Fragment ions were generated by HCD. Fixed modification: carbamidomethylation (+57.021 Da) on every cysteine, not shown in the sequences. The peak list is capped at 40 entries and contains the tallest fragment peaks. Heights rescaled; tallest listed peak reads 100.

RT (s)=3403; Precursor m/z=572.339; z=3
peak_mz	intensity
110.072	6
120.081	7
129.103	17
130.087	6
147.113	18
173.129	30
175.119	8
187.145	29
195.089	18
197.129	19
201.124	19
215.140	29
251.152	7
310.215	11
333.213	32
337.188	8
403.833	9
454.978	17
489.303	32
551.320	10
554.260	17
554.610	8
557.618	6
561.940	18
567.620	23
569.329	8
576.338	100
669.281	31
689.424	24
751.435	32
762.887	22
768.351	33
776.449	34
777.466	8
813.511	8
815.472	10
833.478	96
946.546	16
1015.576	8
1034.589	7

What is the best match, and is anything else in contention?
LTLGPSLSLGSISGVSVK (0.99)

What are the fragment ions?
- 129.103: y1-H2O
- 130.087: y1-NH3
- 147.113: y1
- 173.129: int SL-CO
- 187.145: a2
- 197.129: b2-H2O
- 201.124: int SL
- 215.140: b2
- 310.215: b3-H2O
- 333.213: y3
- 489.303: y5
- 551.320: b6-H2O
- 569.329: b6
- 576.338: y6
- 689.424: y7
- 751.435: b8-H2O
- 776.449: y8
- 815.472: y9-H2O
- 833.478: y9
- 946.546: y10
- 1015.576: y11-H2O

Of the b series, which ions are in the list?
b2 and b6.

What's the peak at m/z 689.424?
The identity of the m/z 689.424 peak is y7: the last 7 residues (ISGVSVK), charge 1+.